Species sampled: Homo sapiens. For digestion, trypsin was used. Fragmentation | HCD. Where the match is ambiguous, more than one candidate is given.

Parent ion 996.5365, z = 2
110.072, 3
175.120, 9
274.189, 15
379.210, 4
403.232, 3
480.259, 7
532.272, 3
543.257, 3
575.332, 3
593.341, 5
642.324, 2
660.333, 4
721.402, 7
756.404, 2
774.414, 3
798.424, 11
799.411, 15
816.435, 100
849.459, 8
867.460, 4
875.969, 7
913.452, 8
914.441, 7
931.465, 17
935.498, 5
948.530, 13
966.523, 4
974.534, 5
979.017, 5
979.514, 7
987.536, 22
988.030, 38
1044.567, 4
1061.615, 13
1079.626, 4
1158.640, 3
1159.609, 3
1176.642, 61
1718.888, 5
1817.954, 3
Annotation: 175.120 (y1), 274.189 (y2), 403.232 (y3), 532.272 (y4), 816.435 (y6), 931.465 (y7), 875.969 (y14++), 379.210 (b3), 480.259 (b4), 593.341 (b5), 721.402 (b6), 849.459 (b7), 948.530 (b8), 1061.615 (b9), 1176.642 (b10), 1718.888 (b14), 1817.954 (b15), 798.424 (y6-H2O), 799.411 (y6-NH3), 913.452 (y7-H2O), 914.441 (y7-NH3), 867.460 (y14-NH3++), 575.332 (b5-H2O), 1158.640 (b10-H2O), 1159.609 (b10-NH3), 987.536 (prec-H2O++), 988.030 (prec-NH3++), 543.257 (internal-QREE), 110.072 (imm. H)
Match: LQHTLQQVLDQREEVR (0.99)
PTMs: none
Chemical formula: C84H142N28O28
Theoretical neutral mass: 1991.0548 Da
Bond coverage: 13 of 15
Source protein: DNA fragmentation factor subunit alpha (DFFA, O00273)
Organism: Homo sapiens
Residues whose order the peaks leave open: L1-Q2, Q11-R12